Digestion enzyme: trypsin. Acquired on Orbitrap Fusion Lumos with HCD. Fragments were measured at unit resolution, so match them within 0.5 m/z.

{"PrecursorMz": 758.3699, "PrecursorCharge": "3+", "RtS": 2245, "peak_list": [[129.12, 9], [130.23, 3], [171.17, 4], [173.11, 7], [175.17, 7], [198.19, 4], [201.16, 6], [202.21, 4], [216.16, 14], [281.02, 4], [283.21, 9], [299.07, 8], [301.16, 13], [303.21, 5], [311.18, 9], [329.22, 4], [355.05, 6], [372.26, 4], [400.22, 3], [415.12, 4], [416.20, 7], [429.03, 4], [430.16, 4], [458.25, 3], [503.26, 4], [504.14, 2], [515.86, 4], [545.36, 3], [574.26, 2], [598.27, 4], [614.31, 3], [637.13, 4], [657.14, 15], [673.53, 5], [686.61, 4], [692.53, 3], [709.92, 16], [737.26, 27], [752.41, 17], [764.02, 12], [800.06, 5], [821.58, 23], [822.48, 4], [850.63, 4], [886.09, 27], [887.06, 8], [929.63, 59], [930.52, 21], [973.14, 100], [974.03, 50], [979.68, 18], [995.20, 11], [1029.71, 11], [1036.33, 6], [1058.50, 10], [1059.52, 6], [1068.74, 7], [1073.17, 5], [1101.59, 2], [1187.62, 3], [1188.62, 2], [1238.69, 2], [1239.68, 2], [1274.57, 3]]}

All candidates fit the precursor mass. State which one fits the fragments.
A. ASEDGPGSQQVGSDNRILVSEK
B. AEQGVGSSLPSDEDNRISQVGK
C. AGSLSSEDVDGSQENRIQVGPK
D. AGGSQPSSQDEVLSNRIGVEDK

Best fit: C

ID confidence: almost certain, 99%
Matched peaks: 301.16 -> y3 | 400.22 -> y4 | 657.14 -> y12++ | 764.02 -> y14++ | 821.58 -> y15++ | 886.09 -> y16++ | 929.63 -> y17++ | 973.14 -> y18++ | 1029.71 -> y19++ | 1073.17 -> y20++ | 129.12 -> b2 | 216.16 -> b3 | 329.22 -> b4 | 416.20 -> b5 | 503.26 -> b6 | 283.21 -> y3-H2O | 198.19 -> b3-H2O | 311.18 -> b4-H2O | 752.41 -> p-H2O+++